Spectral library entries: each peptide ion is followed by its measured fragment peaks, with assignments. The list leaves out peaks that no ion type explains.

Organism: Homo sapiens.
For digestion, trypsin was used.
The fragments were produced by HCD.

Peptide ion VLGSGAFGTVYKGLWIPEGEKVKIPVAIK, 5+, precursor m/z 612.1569
213.160  144 b2+; 227.103  42 PE internal; 260.197  35 y2+; 268.165  78 PVA internal; 270.180  26 b3+; 273.119  79 GSGA internal; 331.233  75 y3+; 413.167  33 PEGE internal;
469.958  284 y13+++; 485.272  80 b6+; 527.358  164 y5+; 541.263  72 PEGEK internal; 591.384  80 y11++; 591.883  97 y11++ isotope; 640.328  88 PEGEKV internal; 640.434  74 y6+;
655.906  95 y12++; 656.408  99 y12++ isotope; 695.423  28 y13-H2O++; 704.432  999 y13++; 768.533  63 y7+; 768.909  39 b15++; 772.394  25 b9-H2O+; 809.145  40 y22+++;
858.161  112 y23+++; 867.602  90 y8+; 938.512  34 b18++; 939.068  73 y17++; 1350.731  75 b14+; 1407.854  33 y13+
ID confidence: near certain, 99%

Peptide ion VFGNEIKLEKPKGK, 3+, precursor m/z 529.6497
102.056  77 immonium E; 120.081  999 immonium F; 129.103  550 y1-H2O+; 147.113  96 y1+; 172.072  71 GN internal; 204.135  109 y2+; 219.150  731 a2+; 226.156  92 KP internal;
240.135  39 EK-H2O internal; 244.093  64 NE internal; 247.143  173 b2+; 258.146  37 EK internal; 301.115  216 GNE internal; 429.282  207 y4+; 448.182  62 FGNE internal; 496.625  76 y13+++;
520.848  90 y9++; 557.377  96 y5+; 661.898  162 y12-H2O++; 662.392  191 y12-NH3++; 670.900  955 y12++; 686.419  82 y6+; 735.430  118 y13-H2O++; 735.917  85 y13-NH3++;
744.434  822 y13++; 799.506  203 y7+; 927.601  235 y8+
ID confidence: near certain, 99%